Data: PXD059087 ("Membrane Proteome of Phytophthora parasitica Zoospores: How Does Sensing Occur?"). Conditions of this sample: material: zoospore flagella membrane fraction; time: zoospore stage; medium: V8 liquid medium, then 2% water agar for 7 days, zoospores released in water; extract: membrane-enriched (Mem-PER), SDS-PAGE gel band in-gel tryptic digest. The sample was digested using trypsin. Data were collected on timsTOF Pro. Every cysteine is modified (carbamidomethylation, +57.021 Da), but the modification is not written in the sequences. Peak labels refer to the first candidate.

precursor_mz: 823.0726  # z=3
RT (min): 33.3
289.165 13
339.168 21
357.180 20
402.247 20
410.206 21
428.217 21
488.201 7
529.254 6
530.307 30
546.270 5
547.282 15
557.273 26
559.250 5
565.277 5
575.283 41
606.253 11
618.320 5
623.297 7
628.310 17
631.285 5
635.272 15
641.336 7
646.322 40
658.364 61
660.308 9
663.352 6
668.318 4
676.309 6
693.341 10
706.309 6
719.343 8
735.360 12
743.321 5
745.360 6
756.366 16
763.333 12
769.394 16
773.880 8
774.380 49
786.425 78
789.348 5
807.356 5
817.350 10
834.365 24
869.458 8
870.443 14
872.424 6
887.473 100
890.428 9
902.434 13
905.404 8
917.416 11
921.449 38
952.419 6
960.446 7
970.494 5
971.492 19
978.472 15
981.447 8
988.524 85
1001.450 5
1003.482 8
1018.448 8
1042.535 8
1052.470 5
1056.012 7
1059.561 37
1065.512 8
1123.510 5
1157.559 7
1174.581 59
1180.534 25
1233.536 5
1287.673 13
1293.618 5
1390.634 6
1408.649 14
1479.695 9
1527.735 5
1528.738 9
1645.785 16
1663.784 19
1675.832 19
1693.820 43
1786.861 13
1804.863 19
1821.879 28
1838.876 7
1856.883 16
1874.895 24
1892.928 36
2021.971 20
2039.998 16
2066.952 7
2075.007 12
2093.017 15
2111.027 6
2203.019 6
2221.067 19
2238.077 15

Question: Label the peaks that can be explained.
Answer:
- y2 +NR, 289.165
- y3 +L, 402.247
- y4 +Q, 530.307
- y5 +Q, 658.364
- y6 +Q, 786.425
- y7 +T, 887.473
- y8 +T, 988.524
- y9 +A, 1059.561
- y10 +D, 1174.581
- y11 +L, 1287.673
- y13 2+ +SD, 745.360
- y14 2+ +G, 773.880
- y15 +F, 1693.820
- y16 +Q, 1821.879
- y17 +A, 1892.928
- y18 +F, 2039.998
- y19 +A, 2111.027
- y19 2+, 1056.012
- b3 +EVQ, 357.180
- b4 +A, 428.217
- b5 +F, 575.283
- b6 +A, 646.322
- b7 +Q, 774.380
- b8 +F, 921.449
- b9 +G, 978.472
- b10 +S, 1065.512
- b11 +D, 1180.534
- b12 +L, 1293.618
- b13 +D, 1408.649
- b14 +A, 1479.695
- y5-NH3, 641.336
- y6-NH3, 769.394
- y7-H2O, 869.458
- y7-NH3, 870.443
- y8-NH3, 971.492
- y9-NH3, 1042.535
- y10-NH3, 1157.559
- y12-NH3 2+, 693.341
- y14-H2O, 1528.738
- y15-H2O, 1675.832
- y16-NH3, 1804.863
- y16-H2O 2+, 902.434
- y17-H2O, 1874.895
- y18-H2O, 2021.971
- y19-H2O, 2093.017
- y20-H2O, 2221.067
- b3-H2O, 339.168
- b4-H2O, 410.206
- b5-H2O, 557.273
- b6-H2O, 628.310
- b7-H2O, 756.366
- b13-H2O, 1390.634
- b16-H2O, 1663.784

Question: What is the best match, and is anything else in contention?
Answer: {"EVQAFAQFGSDLDATTQQQLNR": "99%"}